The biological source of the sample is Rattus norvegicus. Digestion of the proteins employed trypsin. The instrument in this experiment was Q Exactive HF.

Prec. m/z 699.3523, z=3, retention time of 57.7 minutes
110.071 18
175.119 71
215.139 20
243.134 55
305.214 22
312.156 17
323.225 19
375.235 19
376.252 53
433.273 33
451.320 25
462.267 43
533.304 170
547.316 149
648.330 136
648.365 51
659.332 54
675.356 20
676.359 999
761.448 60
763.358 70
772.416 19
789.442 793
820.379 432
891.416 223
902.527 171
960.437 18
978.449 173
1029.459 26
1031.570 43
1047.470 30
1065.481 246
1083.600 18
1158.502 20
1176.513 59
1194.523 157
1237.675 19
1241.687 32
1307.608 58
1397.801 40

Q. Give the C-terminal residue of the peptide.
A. Arginine, written R.

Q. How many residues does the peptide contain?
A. It contains 18 residues.

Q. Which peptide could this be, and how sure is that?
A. {"(tmtpro)-AGNELLESSAGDDASSLR": "99%"}

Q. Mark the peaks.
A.
ion	m/z
y1	175.119
y3	375.235
y4	462.267
y5	533.304
y6	648.330
y7	763.358
y8	820.379
y9	891.416
y10	978.449
y11	1065.481
y12	1194.523
y13	1307.608
b1	376.252
b2	433.273
b3	547.316
b4	676.359
b5	789.442
b6	902.527
b7	1031.570
y10-18	960.437
y11-18	1047.470
y12-18	1176.513
b4-17	659.332
b5-17	772.416
a4	648.365
a5	761.448
internal EL-28	215.139
internal EL	243.134
whole tag	305.214